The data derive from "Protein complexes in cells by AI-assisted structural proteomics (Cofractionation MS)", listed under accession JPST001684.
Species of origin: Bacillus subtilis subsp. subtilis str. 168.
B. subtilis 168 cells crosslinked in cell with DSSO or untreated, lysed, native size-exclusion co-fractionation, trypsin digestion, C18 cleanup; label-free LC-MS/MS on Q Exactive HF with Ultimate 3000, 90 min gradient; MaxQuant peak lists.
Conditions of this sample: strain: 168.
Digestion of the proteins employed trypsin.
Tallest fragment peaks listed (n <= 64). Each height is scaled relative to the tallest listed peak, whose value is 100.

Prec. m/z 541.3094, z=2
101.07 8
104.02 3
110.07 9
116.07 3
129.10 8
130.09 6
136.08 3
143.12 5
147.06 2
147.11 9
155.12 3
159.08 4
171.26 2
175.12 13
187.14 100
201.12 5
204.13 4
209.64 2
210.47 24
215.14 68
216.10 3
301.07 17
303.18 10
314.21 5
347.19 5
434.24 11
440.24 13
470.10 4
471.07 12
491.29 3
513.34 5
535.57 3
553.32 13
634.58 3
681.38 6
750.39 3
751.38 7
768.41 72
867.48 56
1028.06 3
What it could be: {"TLVSQLHQR": "very high, 99%"}
Modifications: none | Molecular formula: C46H80N16O14 | Mass error: +0.2 ppm | Share of listed intensity explained: 73% | Bonds covered: 7 of 8 | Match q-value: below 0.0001 | Measured neutral mass: 1080.604 Da | Residues whose order the peaks leave open: T1-L2
Peak labels: 101.07 immonium Q, 110.07 immonium H, 175.12 y1, 187.14 a2, 215.14 b2, 216.10 SQ internal, 303.18 y2, 314.21 b3, 434.24 y7++, 440.24 y3, 553.32 y4, 681.38 y5, 751.38 y6-NH3, 768.41 y6, 867.48 y7